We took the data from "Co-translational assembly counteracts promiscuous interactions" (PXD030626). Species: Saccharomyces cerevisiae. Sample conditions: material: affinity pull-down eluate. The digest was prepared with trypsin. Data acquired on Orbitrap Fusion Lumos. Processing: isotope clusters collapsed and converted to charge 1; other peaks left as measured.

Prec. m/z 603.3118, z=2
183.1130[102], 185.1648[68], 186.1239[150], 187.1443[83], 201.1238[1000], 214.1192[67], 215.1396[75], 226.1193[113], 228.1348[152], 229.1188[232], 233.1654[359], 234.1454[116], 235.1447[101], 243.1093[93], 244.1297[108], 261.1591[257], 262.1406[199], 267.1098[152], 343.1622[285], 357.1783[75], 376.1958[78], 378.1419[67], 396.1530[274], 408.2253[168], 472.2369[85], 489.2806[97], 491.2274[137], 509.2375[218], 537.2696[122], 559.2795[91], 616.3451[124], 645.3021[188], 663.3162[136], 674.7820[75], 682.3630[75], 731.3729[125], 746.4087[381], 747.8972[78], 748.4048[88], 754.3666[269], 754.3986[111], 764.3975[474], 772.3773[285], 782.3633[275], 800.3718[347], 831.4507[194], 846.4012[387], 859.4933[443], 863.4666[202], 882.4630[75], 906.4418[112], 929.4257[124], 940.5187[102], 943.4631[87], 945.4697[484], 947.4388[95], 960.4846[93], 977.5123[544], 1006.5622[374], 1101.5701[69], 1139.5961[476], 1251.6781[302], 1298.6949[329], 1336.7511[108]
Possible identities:
1. DINVNLEFNK, very high
Modified residues: none | Monoisotopic mass: 1204.6088 Da | Error: +0.2 ppm | Protein: Ubiquitin ligase-binding protein BUL1 (BUL1, P48524) | Protein's organism: Saccharomyces cerevisiae | Measured neutral mass: 1204.609 Da
Fragment assignments:
mz,ion
201.12,a(2)
977.51,y(8)
945.47,b(8)
764.40,y(6)
343.16,b(3)
261.16,y(2)
229.12,b(2)
863.47,y(7)
408.23,y(3)
537.27,y(4)
244.13,y(2)-NH3
960.48,y(8)-NH3
357.18,internal NLE